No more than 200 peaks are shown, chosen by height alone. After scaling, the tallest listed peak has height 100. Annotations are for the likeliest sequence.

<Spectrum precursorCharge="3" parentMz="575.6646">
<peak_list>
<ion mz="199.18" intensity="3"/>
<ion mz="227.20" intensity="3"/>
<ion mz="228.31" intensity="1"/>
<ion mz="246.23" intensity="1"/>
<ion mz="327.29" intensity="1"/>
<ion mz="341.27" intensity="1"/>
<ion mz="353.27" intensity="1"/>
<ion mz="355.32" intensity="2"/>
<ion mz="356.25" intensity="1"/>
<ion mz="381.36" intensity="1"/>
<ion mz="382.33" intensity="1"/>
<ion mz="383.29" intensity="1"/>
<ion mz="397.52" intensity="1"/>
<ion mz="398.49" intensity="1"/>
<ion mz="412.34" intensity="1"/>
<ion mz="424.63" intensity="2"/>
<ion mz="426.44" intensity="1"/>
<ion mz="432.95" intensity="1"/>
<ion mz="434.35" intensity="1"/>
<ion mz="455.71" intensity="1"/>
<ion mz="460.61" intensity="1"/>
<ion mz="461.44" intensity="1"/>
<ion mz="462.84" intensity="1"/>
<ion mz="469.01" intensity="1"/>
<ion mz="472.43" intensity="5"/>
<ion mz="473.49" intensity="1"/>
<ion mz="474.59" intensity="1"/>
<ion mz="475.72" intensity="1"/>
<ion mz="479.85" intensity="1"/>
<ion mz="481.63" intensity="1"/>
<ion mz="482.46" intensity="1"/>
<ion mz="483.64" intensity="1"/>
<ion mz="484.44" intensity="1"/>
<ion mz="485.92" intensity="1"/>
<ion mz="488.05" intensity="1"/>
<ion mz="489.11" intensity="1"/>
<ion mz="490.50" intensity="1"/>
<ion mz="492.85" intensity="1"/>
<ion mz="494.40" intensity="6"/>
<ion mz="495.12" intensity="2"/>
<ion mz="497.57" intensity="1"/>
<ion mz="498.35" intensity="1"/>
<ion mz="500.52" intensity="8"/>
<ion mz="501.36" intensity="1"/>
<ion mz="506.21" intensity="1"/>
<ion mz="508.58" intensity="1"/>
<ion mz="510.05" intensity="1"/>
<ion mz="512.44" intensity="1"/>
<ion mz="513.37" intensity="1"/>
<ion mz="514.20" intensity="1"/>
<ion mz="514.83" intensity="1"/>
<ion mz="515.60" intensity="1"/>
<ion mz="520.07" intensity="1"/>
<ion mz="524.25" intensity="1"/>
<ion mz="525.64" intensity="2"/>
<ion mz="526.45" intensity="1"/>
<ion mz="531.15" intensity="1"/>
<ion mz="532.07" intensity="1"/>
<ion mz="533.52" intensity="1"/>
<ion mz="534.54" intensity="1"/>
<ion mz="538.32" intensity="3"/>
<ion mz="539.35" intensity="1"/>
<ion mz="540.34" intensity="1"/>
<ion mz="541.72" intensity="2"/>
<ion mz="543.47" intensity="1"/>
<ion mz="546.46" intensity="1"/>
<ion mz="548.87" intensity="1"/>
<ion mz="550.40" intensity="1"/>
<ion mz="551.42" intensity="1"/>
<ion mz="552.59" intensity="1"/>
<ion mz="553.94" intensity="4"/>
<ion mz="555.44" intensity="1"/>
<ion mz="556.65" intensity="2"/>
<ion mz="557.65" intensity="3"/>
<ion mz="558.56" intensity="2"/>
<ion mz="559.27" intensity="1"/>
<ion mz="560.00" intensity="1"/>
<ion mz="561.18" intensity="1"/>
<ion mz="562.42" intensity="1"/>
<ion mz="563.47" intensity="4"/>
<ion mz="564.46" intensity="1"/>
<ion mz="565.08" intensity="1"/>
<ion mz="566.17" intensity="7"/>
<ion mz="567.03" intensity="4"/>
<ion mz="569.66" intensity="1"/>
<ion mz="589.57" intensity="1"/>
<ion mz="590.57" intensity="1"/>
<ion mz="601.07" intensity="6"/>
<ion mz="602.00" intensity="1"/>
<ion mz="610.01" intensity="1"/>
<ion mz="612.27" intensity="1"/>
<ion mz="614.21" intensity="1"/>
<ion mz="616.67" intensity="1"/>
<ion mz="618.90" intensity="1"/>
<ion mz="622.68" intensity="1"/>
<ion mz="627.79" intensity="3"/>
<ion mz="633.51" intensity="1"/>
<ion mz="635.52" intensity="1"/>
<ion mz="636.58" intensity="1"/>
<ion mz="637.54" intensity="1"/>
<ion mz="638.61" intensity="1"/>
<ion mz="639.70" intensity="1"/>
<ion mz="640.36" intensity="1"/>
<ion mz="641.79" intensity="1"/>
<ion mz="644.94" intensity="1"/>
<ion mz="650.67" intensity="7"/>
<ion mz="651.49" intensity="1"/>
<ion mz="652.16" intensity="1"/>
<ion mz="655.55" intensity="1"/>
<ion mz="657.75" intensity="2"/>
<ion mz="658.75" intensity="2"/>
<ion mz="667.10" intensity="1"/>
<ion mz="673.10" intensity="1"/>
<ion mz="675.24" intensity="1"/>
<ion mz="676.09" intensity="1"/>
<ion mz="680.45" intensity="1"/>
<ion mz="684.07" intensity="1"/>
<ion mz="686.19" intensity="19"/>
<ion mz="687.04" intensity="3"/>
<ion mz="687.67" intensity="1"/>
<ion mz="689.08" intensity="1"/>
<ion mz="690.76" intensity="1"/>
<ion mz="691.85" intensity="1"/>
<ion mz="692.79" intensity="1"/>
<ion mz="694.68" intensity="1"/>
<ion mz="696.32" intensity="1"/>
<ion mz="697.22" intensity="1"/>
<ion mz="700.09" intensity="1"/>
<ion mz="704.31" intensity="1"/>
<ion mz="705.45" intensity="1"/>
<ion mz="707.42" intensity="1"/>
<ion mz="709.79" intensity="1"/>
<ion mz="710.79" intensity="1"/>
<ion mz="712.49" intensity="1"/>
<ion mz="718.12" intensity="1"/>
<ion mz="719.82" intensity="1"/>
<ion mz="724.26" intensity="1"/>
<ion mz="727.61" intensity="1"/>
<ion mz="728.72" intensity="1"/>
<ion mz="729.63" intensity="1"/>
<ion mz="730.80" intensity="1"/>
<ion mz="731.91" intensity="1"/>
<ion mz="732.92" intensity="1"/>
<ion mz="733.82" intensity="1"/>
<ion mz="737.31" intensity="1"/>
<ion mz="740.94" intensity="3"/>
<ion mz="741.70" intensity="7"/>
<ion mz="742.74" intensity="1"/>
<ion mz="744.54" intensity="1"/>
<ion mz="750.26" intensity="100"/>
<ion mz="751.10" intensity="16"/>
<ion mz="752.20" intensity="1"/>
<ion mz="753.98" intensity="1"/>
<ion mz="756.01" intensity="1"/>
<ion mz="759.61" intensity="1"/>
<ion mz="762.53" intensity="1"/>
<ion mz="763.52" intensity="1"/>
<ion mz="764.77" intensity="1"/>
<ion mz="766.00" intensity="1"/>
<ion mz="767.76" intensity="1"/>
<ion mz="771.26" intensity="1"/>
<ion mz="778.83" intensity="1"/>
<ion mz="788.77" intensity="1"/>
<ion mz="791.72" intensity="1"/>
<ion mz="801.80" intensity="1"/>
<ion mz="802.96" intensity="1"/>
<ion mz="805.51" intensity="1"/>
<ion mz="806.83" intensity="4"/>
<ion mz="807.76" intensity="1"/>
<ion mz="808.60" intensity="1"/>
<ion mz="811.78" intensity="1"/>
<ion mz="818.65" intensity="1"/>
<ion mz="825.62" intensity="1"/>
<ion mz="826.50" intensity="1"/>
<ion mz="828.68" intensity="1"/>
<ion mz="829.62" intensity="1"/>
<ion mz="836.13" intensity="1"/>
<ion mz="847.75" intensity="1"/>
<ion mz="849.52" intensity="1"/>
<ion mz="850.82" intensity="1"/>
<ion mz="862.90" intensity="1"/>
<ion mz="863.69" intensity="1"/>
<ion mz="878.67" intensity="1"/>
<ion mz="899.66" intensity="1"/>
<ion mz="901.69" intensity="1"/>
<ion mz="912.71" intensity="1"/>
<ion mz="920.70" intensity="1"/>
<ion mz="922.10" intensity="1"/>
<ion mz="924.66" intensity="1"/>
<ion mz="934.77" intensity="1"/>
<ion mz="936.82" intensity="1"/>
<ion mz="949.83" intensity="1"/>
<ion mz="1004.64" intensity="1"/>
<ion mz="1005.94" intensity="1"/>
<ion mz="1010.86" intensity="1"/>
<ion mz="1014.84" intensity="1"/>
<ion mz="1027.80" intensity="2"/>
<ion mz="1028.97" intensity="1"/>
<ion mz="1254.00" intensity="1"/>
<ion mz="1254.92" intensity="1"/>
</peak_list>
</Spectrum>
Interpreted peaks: 472.43 = y_4 | 601.07 = y_11++ | 650.67 = y_12++ +V | 686.19 = y_13++ +A | 750.26 = y_14++ +Q | 500.52 = y_14+++ | 806.83 = y_15++ +I | 538.32 = y_15+++ | 227.20 = b_2 +LI | 355.32 = b_3 +Q | 627.79 = b_12++ | 199.18 = a_2 | 356.25 = b_3 isotope | 473.49 = y_4 isotope
Suggested sequence: LIQAVTEALAKDPEVK
Estimated confidence: confident, 99%
Chemical formula: C77H133N19O25; Precursor mass error: -0.0 ppm; Backbone bonds with an ion: 6 of 15; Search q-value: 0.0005; From protein: Glutamate decarboxylase (SELMODRAFT_164618, D8QTG6)

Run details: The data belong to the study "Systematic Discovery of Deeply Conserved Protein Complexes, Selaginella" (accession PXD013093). Organism(s): Selaginella moellendorffii. Recorded for this sample: run type: fraction series; material: green tissue; extract: native protein extract, size exclusion chromatography; fraction: SEC fraction 06. Digestion of the proteins employed trypsin. Instrument for these spectra: Orbitrap Fusion Lumos. Fragments were measured at unit resolution, so match them within 0.5 m/z.